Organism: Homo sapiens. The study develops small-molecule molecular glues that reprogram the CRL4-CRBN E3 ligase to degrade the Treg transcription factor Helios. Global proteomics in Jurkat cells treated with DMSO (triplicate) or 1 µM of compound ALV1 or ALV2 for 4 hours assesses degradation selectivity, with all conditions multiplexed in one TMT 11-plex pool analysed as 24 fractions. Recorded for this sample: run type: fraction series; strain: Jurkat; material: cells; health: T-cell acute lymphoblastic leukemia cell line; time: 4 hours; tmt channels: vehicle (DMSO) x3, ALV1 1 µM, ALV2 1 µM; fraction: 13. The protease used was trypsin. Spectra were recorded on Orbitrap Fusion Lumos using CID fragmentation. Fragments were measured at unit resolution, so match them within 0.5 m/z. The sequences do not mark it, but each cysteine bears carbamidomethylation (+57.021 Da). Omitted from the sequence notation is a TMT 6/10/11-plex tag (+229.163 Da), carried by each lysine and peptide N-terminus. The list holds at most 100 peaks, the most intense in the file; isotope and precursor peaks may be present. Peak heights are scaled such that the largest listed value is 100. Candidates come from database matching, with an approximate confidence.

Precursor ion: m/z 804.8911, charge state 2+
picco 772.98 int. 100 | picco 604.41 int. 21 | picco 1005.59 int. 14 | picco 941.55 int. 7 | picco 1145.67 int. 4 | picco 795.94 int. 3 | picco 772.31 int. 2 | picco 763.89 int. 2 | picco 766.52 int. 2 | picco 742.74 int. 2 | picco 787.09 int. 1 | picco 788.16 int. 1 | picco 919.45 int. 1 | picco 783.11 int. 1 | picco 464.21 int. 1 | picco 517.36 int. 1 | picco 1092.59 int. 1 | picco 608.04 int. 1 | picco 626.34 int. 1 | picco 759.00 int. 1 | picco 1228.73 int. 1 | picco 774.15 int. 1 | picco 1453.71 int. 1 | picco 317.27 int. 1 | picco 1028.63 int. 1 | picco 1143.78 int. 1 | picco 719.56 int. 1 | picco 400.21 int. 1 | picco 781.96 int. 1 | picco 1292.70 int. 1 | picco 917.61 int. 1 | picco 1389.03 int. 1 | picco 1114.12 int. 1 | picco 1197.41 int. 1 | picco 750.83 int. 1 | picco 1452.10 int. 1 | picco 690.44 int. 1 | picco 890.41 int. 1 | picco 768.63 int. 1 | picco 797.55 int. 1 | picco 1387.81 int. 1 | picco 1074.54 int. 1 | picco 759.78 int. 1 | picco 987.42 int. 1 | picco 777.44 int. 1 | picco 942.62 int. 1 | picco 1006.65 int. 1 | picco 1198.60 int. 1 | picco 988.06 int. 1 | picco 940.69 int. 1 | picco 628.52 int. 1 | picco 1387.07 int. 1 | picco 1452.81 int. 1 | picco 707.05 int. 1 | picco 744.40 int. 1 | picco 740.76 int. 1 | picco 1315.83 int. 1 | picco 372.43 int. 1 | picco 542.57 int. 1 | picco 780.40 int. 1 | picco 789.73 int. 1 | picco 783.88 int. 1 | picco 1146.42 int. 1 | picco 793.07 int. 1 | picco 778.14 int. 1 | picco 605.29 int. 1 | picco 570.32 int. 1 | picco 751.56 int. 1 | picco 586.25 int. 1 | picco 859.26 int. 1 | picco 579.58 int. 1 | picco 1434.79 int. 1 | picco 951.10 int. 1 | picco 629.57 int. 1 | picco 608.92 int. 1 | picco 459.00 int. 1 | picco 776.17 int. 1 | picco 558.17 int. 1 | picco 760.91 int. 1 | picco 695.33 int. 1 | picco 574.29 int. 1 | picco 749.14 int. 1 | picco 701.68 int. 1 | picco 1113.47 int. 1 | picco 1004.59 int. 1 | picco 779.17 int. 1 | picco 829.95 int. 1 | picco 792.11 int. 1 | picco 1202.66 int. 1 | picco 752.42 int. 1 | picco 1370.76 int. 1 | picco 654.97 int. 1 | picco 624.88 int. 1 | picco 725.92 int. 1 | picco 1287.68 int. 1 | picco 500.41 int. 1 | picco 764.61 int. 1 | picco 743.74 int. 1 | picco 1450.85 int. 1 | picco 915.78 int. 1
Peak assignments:
ion	m/z
y6	604.41
y11	1145.67
b7	1005.59
precursor-H2O 2+	795.94
y6 isotope	605.29
b7 isotope	1006.65
Proposed peptides:
#1 SM(+15.99)PESLDSPTSGR, probability 0.90
Elemental formula: C62[13C]4H110N17[15N]O26S; Precursor error: +0.8 ppm; Species: Homo sapiens; Neutral mass: 1607.768 Da; Order taken from the database: S1-M2, P3-D7, S8-R13